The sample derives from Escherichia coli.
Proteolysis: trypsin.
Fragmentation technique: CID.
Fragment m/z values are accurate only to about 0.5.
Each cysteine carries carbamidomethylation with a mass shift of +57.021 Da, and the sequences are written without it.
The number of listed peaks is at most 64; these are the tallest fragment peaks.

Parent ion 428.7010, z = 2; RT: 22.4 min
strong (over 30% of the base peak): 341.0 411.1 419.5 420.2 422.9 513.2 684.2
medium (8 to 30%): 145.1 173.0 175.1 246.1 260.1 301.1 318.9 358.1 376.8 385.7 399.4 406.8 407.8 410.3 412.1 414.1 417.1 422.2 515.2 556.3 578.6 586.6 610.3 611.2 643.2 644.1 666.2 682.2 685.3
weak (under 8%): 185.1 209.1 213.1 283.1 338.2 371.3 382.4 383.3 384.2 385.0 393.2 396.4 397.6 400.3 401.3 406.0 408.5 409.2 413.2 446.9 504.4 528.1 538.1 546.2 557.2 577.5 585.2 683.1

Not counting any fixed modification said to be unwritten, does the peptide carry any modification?
Affirmative: dioxidation on W6.

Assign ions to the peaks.
parent-H2O++ (419.5), y5 (684.2), y5 isotope (685.3), y3 (556.3), b2 (173.0), y4-NH3 (610.3), b6 (682.2), a2 (145.1), y1 (175.1), b4 (301.1), y2 (393.2), b6 isotope (683.1), b4-H2O (283.1), y3 isotope (557.2)

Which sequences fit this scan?
TAGAYW[+31.9898]R - 90%